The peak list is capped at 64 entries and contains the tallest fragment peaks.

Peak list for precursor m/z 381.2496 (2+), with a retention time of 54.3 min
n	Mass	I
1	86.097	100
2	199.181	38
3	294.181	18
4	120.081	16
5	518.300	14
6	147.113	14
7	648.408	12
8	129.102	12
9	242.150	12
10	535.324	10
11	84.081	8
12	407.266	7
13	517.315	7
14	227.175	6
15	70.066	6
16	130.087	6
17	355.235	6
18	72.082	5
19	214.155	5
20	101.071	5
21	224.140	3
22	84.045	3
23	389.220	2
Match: ALGLLFK (0.95)
Modified residues: none | Molecular formula: C38H64N8O8 | Monoisotopic mass: 760.4847 Da | Cleavages seen: 4 of 6 | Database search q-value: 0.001 | Observed mass: 760.485 Da
Fragment ions:
* 84.081 = Imm-K-17
* 86.097 = Imm-L/I
* 120.081 = Imm-F
* 129.102 = y1-18
* 130.087 = y1-17
* 147.113 = y1
* 199.181 = int(LL-28)
* 214.155 = a3
* 224.140 = b3-18
* 227.175 = int(LL)
* 242.150 = b3
* 294.181 = y2
* 355.235 = b4
* 407.266 = y3

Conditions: Organism of origin: Mus musculus. Digestion was done with trypsin. Fragmentation by HCD; spectra measured on Q Exactive HF-X.